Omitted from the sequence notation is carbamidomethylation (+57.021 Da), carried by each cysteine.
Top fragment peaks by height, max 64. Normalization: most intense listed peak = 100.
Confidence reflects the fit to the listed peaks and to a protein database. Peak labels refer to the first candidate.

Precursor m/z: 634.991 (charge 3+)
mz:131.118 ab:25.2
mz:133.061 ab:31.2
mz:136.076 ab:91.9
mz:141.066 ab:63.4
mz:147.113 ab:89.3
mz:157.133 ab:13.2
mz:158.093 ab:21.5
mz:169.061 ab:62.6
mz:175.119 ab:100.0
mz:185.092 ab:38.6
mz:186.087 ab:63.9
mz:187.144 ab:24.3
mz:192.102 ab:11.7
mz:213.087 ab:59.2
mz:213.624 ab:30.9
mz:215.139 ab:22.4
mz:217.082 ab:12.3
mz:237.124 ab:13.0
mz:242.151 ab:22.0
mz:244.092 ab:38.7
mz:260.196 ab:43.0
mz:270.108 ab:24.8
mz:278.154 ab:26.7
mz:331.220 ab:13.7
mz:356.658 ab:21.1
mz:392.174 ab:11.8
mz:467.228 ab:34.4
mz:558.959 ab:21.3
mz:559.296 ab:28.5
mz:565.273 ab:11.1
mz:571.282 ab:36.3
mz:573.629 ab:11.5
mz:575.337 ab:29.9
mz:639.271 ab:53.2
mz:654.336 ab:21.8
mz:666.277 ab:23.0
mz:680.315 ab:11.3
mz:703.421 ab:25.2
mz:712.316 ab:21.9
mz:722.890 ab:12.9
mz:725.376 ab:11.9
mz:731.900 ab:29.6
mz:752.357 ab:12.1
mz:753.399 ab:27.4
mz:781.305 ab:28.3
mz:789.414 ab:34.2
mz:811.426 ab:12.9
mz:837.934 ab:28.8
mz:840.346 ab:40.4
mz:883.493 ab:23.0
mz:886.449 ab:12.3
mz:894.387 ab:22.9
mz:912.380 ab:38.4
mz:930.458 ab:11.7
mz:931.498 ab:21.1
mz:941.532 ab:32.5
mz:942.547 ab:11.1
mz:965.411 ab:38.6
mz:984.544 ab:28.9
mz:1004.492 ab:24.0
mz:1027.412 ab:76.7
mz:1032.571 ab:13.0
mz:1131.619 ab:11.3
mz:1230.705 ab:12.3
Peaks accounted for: 147.113 y1, 260.196 y2, 575.337 y5, 883.493 y7, 984.544 y8, 753.399 y13++, 186.087 b2, 169.061 b2-NH3, 158.093 a2, 270.108 int(PDG), 136.076 Y immonium
Best match: ANPDGSYTITHK[+43.0058]SEVIK
Confidence in the match: 40%
Observed mass: 1901.951 Da

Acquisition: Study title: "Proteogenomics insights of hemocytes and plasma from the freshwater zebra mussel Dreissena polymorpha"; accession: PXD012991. organism=Dreissena polymorpha. Proteogenomic study of zebra mussel hemolymph combining RNA-seq-derived protein databases with shotgun proteomics to discover immune proteins in hemocytes and plasma. Four hemolymph-derived protein samples were analysed. Enzyme: trypsin. Measurements were performed with Q Exactive as the instrument.